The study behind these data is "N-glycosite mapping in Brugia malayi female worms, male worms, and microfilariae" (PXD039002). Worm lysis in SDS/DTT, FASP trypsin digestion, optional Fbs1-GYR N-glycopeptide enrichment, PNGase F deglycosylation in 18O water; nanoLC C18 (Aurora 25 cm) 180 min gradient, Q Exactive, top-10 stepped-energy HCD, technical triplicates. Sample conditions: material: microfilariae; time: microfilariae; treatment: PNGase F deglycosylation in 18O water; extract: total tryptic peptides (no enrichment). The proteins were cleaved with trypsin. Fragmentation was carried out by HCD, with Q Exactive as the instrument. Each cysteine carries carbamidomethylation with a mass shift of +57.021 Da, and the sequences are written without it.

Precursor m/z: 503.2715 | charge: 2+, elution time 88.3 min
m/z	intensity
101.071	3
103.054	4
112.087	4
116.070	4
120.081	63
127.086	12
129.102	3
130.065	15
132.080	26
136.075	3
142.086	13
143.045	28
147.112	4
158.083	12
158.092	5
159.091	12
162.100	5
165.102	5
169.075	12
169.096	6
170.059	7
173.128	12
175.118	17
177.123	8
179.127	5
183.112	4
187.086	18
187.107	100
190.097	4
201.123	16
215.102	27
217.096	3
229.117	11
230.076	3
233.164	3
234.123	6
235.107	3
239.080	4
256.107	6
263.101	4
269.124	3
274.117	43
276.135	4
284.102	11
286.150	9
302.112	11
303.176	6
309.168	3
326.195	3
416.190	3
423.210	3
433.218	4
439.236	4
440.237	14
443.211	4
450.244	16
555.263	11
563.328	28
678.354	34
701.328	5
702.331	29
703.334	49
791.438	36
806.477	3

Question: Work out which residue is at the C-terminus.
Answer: Arginine (R)

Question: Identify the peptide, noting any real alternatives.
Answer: DVLDIFQR
Confidence: high, 99%
Other contenders: none

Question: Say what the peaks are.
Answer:
mz,ion
175.118,y1
303.176,y2
450.244,y3
563.328,y4
678.354,y5
791.438,y6
215.102,b2
443.211,b4
158.092,y1-NH3
286.150,y2-NH3
433.218,y3-NH3
187.107,a2
201.123,internal-LD-CO
229.117,internal-LD
276.135,internal-FQ
101.071,immonium Q
112.087,immonium R-NH3
120.081,immonium F

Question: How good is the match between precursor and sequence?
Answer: Error -0.6 ppm vs. calculated m/z 503.2718.

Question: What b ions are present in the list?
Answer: b2 and b4.